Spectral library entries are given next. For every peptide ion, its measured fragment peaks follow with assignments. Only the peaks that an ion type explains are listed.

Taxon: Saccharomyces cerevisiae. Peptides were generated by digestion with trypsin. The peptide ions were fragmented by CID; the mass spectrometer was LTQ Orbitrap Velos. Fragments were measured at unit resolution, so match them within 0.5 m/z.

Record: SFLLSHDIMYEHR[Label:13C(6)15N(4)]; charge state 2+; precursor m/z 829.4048
235.19 <5.5> [b2]
304.26 <11.0> [y2-H2O]
322.29 <43.7> [y2]
348.31 <35.0> [b3]
451.34 <16.5> [y3]
530.32 <5.3> [b5-H2O]
548.45 <5.5> [b5]
590.43 <5.3> [y9-H2O^2+]
599.41 <28.7> [y9^2+]
614.38 <45.8> [y4]
615.36 <9.0> [y4 M+1]
655.97 <27.1> [y10^2+]
657.55 <8.4> [a6]
667.42 <17.0> [b6-H2O]
685.36 <8.6> [b6]
703.67 <8.2> [y11-H2O^2+]
712.65 <39.2> [y11^2+]
727.46 <6.0> [y5-H2O]
745.47 <70.8> [y5]
746.45 <19.2> [y5 M+1]
782.59 <5.5> [b7-H2O]
800.58 <46.2> [b7]
801.54 <16.4> [b7 M+1]
858.58 <77.8> [y6]
859.55 <25.4> [y6 M+1]
885.66 <7.6> [a8]
895.71 <6.2> [b8-H2O]
913.63 <22.3> [b8]
914.69 <9.7> [b8 M+1]
973.59 <100.0> [y7]
974.61 <36.5> [y7 M+1]
1044.72 <16.3> [b9]
1045.65 <5.5> [b9 M+1]
1110.63 <87.0> [y8]
1111.64 <28.6> [y8 M+1]
1179.62 <12.1> [y9-H2O]
1197.62 <86.6> [y9]
1198.63 <38.9> [y9 M+1]
1207.69 <10.0> [b10]
1310.78 <21.4> [y10]
1311.76 <10.3> [y10 M+1]
1336.71 <21.1> [b11]
1337.80 <13.3> [b11 M+1]
1473.76 <9.2> [b12]
1474.85 <6.8> [b12 M+1]
Confidence: confident